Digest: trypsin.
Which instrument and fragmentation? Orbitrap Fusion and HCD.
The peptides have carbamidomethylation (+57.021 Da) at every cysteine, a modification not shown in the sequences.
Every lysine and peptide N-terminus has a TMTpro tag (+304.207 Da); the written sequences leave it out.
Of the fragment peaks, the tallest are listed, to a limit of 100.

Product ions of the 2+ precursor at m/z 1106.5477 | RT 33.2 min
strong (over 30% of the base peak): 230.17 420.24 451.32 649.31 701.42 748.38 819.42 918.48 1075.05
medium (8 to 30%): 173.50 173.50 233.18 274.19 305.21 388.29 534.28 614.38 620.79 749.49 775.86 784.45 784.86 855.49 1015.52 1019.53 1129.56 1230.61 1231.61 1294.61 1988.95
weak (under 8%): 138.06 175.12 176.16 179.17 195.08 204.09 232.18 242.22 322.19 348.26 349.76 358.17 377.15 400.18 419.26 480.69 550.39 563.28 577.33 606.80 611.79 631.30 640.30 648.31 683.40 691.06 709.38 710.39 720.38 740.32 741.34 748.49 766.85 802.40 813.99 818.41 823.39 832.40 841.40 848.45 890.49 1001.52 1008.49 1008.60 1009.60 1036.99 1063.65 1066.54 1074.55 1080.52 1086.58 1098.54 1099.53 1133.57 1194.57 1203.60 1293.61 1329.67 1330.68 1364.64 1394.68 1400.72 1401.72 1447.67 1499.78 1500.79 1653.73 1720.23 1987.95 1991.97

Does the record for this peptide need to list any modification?
Yes, this peptide has oxidation on M11.

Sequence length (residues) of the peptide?
The peptide is 14 residues long.

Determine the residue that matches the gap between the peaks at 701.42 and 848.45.
The step is 147.03; methionine (M) with oxidation has residue mass 147.04 and matches it.

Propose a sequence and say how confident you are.
DNDVAVTNCAM[+15.9949]SYK (confidence 0.99)

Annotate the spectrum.
305.21 whole tag, 400.18 NDVA internal, 420.24 b1, 451.32 y1, 534.28 b2, 614.38 y2, 631.30 b3-H2O, 649.31 b3, 683.40 y3-H2O, 701.42 y3, 720.38 a4, 748.38 b4, 784.45 y4-CH4SO, 819.42 b5, 848.45 y4, 855.49 y5-CH4SO, 890.49 a6, 918.48 b6, 1001.52 b7-H2O, 1015.52 y6-CH4SO, 1019.53 b7, 1074.55 parent-CH4SO++, 1129.56 y7-CH4SO, 1133.57 b8, 1230.61 y8-CH4SO, 1231.61 y8-CH4SO isotope, 1293.61 b9, 1294.61 y8, 1329.67 y9-CH4SO, 1364.64 b10, 1400.72 y10-CH4SO, 1401.72 y10-CH4SO isotope, 1447.67 b11-CH4SO, 1499.78 y11-CH4SO, 1500.79 y11-CH4SO isotope

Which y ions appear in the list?
y1, y2, y3, y4 and y8.

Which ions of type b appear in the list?
b1, b2, b3, b4, b5, b6, b7, b8, b9 and b10.

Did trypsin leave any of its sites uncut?
None.